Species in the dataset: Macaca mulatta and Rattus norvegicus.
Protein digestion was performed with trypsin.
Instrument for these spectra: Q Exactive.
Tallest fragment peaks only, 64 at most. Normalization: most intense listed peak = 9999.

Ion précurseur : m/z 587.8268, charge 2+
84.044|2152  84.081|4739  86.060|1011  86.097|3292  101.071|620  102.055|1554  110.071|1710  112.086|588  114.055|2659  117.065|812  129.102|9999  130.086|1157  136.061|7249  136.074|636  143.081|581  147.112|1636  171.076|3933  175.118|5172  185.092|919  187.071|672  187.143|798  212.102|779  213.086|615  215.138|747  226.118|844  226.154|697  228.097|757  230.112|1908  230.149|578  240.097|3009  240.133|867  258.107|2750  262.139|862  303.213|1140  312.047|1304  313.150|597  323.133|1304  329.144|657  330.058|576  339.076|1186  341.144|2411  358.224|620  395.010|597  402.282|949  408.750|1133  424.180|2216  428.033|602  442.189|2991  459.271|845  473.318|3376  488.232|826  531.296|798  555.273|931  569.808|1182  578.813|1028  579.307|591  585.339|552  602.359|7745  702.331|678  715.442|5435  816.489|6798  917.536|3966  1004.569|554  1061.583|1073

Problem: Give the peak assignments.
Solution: 175.118 (y1), 303.213 (y2), 402.282 (y3), 473.318 (y4), 602.359 (y5), 715.442 (y6), 358.224 (y6^2+), 816.489 (y7), 408.750 (y7^2+), 917.536 (y8), 459.271 (y8^2+), 1004.569 (y9), 1061.583 (y10), 531.296 (y10^2+), 114.055 (b1), 171.076 (b2), 258.107 (b3), 702.331 (b7), 585.339 (y5-17), 240.097 (b3-18), 341.144 (b4-18), 442.189 (b5-18), 555.273 (b6-18), 86.060 (a1), 143.081 (a2), 230.112 (a3), 578.813 (p-18^2+), 579.307 (p-17^2+), 187.143 (TI-28 internal), 215.138 (TI internal), 84.044 (Imm-E-18), 84.081 (Imm-K-17), 86.097 (Imm-L/I), 102.055 (Imm-E), 112.086 (Imm-R-17)

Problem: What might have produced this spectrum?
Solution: {"[Acetyl]-AGSTTIEAVKR": "confident"}